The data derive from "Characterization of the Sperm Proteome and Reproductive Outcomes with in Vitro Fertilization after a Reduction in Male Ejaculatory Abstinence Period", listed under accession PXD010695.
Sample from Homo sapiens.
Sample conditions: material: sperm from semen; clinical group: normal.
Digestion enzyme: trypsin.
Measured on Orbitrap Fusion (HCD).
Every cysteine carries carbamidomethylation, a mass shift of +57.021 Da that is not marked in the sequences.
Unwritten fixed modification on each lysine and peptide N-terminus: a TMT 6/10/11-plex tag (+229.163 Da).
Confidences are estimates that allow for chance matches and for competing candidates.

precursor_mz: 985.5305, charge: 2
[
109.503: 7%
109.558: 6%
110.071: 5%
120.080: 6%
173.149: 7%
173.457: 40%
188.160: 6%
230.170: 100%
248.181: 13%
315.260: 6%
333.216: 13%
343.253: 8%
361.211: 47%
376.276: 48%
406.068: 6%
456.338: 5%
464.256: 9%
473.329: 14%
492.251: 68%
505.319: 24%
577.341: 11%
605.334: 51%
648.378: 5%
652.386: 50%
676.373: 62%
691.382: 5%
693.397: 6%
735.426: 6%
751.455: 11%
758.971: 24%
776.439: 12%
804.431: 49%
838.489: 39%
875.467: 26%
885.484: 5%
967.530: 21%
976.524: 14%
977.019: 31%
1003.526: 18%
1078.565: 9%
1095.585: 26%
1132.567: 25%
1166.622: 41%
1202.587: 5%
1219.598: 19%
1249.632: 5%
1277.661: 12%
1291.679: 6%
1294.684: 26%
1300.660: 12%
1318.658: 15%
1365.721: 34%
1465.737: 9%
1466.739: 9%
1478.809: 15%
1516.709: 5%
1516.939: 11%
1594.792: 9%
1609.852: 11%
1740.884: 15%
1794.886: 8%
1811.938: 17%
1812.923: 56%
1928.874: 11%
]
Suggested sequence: MMLAQAQESVFEK
Confidence: 0.99
Elemental formula: C81[13C]8H146N18[15N]2O25S2; Calculated mass: 1969.0419 Da; Mass error: +2.3 ppm; Bonds covered: 12 of 12; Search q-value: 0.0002; Source protein: Rhophilin-2 (RHPN2, Q8IUC4); Taxon: Homo sapiens; Precursor neutral mass: 1969.046 Da
Peak labels:
[
109.503: 7% "unknown"
109.558: 6% "unknown"
110.071: 5% "unknown"
120.080: 6% "immonium F"
173.149: 7% "unknown"
173.457: 40% "unknown"
188.160: 6% "unknown"
230.170: 100% "whole tag"
248.181: 13% "unknown"
315.260: 6% "unknown"
333.216: 13% "a1"
343.253: 8% "unknown"
361.211: 47% "b1"
376.276: 48% "y1"
406.068: 6% "unknown"
456.338: 5% "unknown"
464.256: 9% "a2"
473.329: 14% "unknown"
492.251: 68% "b2"
505.319: 24% "y2"
577.341: 11% "a3"
605.334: 51% "b3"
648.378: 5% "a4"
652.386: 50% "y3"
676.373: 62% "b4"
691.382: 5% "unknown"
693.397: 6% "unknown"
735.426: 6% "unknown"
751.455: 11% "y4"
758.971: 24% "unknown"
776.439: 12% "a5"
804.431: 49% "b5"
838.489: 39% "y5"
875.467: 26% "b6"
885.484: 5% "unknown"
967.530: 21% "y6"
976.524: 14% "prec-H2O++"
977.019: 31% "prec-NH3++"
1003.526: 18% "b7"
1078.565: 9% "y7-NH3"
1095.585: 26% "y7"
1132.567: 25% "b8"
1166.622: 41% "y8"
1202.587: 5% "unknown"
1219.598: 19% "b9"
1249.632: 5% "unknown"
1277.661: 12% "y9-NH3"
1291.679: 6% "unknown"
1294.684: 26% "y9"
1300.660: 12% "b10-H2O"
1318.658: 15% "b10"
1365.721: 34% "y10"
1465.737: 9% "b11"
1466.739: 9% "b11 13C"
1478.809: 15% "y11"
1516.709: 5% "unknown"
1516.939: 11% "unknown"
1594.792: 9% "b12"
1609.852: 11% "y12"
1740.884: 15% "unknown"
1794.886: 8% "unknown"
1811.938: 17% "unknown"
1812.923: 56% "unknown"
1928.874: 11% "unknown"
]